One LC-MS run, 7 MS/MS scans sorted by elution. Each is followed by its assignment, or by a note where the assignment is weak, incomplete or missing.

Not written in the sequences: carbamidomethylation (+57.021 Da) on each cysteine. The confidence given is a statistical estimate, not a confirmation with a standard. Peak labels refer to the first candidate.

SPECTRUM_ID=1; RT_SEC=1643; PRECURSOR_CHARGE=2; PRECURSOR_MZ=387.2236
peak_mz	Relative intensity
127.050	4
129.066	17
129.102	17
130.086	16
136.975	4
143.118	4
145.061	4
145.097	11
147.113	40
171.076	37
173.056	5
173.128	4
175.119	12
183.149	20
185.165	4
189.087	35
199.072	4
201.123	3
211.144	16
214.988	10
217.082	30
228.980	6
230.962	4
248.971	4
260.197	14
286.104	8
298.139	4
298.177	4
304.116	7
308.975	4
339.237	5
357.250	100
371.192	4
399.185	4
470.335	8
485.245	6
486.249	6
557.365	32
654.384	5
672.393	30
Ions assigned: 147.113 = y1, 260.197 = y2, 357.250 = y3, 470.335 = y4, 557.365 = y5, 672.393 = y6, 217.082 = b2, 304.116 = b3, 129.102 = y1-18, 130.086 = y1-17, 339.237 = y3-18, 654.384 = y6-18, 199.072 = b2-18, 286.104 = b3-18, 399.185 = b4-18, 189.087 = a2, 173.128 = internal-SL-28, 183.149 = internal-LP-28, 201.123 = internal-SL, 211.144 = internal-LP, 298.177 = internal-SLP
Candidate: TDSLPLK
Probability: 95%
Share of listed intensity explained: 73%
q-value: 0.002

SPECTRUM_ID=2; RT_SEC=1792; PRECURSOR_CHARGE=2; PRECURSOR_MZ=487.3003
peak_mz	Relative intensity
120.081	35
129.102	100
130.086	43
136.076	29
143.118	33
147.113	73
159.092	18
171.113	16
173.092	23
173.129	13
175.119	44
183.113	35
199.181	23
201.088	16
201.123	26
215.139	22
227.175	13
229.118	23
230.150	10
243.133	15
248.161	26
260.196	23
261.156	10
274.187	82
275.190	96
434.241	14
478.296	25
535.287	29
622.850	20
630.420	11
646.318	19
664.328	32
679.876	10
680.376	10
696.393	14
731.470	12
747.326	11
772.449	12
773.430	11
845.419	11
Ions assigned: 147.113 = y1, 260.196 = y2, 129.102 = y1-18, 130.086 = y1-17, 696.393 = b6-18, 230.150 = a2, 478.296 = precursor-18^2
Candidate: KETIEIIK
Probability: 90%
Share of listed intensity explained: 26%
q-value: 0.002

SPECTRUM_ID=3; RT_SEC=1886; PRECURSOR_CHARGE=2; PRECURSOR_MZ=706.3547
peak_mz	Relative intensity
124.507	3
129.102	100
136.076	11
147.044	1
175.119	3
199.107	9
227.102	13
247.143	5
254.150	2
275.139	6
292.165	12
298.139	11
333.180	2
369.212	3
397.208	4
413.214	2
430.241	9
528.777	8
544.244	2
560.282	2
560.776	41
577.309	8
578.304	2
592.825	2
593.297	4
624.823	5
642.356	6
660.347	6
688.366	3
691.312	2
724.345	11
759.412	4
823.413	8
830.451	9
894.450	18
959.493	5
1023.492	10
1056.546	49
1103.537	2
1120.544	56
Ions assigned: 175.119 = y1, 430.241 = y4, 577.309 = y5, 724.345 = y6, 823.413 = y7, 894.450 = y8, 1023.492 = y9, 1120.544 = y10, 560.776 = y10^2, 624.823 = y11^2, 292.165 = b2, 688.366 = b6, 413.214 = y4-17, 560.282 = y5-17, 660.347 = y6-64, 759.412 = y7-64, 830.451 = y8-64, 959.493 = y9-64, 1056.546 = y10-64, 528.777 = y10-64^2, 592.825 = y11-64^2, 275.139 = b2-17, 199.107 = internal-PE-28, 227.102 = internal-PE, 298.139 = internal-PEA, 397.208 = internal-PEAV, 544.244 = internal-PEAVM[Oxidation], 691.312 = internal-PEAVM[Oxidation]F, 136.076 = Y immonium
Candidate: YKPEAVM[Oxidation]FPGTR
Probability: 99%
Share of listed intensity explained: 72%
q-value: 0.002

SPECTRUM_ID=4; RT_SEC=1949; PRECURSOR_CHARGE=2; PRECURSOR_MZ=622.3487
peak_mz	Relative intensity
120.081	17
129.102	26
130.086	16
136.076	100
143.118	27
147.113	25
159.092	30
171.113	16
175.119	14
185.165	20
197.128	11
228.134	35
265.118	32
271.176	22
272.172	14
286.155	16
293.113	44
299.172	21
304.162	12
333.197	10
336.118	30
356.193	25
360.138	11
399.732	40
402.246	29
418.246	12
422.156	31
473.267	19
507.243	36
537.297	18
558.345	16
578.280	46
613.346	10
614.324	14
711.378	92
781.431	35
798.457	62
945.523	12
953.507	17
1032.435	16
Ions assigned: 175.119 = y1, 272.172 = y2, 798.457 = y7, 399.732 = y7^2, 945.523 = y8, 473.267 = y8^2, 537.297 = y10^2, 171.113 = b2, 228.134 = b3, 299.172 = b4, 781.431 = y7-17, 711.378 = b8-18, 143.118 = a2, 271.176 = a4, 613.346 = precursor-18^2, 120.081 = F immonium
Candidate: GLGAFPSVSRPR
Probability: 99%
Share of listed intensity explained: 42%
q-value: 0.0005

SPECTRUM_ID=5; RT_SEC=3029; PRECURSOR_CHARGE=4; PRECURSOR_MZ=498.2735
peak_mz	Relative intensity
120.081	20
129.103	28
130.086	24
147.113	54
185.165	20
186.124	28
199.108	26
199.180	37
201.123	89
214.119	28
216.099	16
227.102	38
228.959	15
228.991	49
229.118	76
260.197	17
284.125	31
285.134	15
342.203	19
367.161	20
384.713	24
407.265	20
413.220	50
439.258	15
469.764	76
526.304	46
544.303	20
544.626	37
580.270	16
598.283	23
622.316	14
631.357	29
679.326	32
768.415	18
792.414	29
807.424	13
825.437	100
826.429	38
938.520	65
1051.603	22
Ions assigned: 147.113 = y1, 260.197 = y2, 407.265 = y3, 631.357 = y5, 768.415 = y6, 384.713 = y6^2, 825.437 = y7, 413.220 = y7^2, 938.520 = y8, 469.764 = y8^2, 1051.603 = y9, 526.304 = y9^2, 229.118 = b2, 342.203 = b3, 439.258 = b4, 792.414 = b15^2, 129.103 = y1-18, 130.086 = y1-17, 807.424 = y7-18, 201.123 = a2, 186.124 = internal-NV-28, 199.108 = internal-PE-28, 214.119 = internal-NV, 216.099 = internal-TN, 227.102 = internal-PE, 284.125 = internal-PEG, 285.134 = internal-HF, 598.283 = internal-PEGTNV, 120.081 = F immonium
Candidate: IDIPEGTNVIIGHSHFIK
Probability: 99%
Share of listed intensity explained: 78%
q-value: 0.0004

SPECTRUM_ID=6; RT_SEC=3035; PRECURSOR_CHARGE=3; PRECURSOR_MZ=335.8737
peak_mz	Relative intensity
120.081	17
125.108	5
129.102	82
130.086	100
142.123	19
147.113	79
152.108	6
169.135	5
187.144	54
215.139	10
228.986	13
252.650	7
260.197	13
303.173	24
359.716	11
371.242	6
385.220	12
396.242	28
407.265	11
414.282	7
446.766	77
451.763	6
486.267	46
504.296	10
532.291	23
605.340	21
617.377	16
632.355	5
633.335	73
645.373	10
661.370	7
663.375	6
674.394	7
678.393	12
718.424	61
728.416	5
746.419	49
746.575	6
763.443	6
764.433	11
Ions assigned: 147.113 = y1, 260.197 = y2, 407.265 = y3, 678.393 = y5, 396.242 = y6^2, 446.766 = y7^2, 215.139 = b2, 746.419 = b6, 129.102 = y1-18, 130.086 = y1-17, 661.370 = y5-17, 728.416 = b6-18, 187.144 = a2, 718.424 = a6, 371.242 = internal-TIR, 385.220 = internal-IRD, 486.267 = internal-TIRD, 532.291 = internal-IRDF, 120.081 = F immonium
Candidate: LTIRDFLK
Probability: 99%
Share of listed intensity explained: 72%
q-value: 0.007

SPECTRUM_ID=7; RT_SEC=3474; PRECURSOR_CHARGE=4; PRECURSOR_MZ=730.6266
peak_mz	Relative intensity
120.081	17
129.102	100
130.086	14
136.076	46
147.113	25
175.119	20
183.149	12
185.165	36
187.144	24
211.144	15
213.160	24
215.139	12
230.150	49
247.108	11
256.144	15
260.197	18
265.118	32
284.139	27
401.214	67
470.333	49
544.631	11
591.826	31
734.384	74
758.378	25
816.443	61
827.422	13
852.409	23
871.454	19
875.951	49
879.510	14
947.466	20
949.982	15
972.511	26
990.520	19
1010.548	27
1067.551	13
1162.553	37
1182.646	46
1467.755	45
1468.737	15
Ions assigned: 147.113 = y1, 260.197 = y2, 187.144 = y3^2, 470.333 = y4, 816.443 = y14^2, 544.631 = y14^3, 129.102 = y1-18, 130.086 = y1-17, 852.409 = b8-18, 136.076 = Y immonium
Candidate: EGISKPEEISSMPDVYRYPVGDPLIK
Probability: 60%

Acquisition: Sample details: organism: Metallosphaera javensis and Candidatus Micrarchaeota ARM-1; material: whole cells; treatment: co-culture with symbiont ARM-1. Protein cleavage by trypsin. Data were collected with HCD fragmentation on Orbitrap Exploris 480.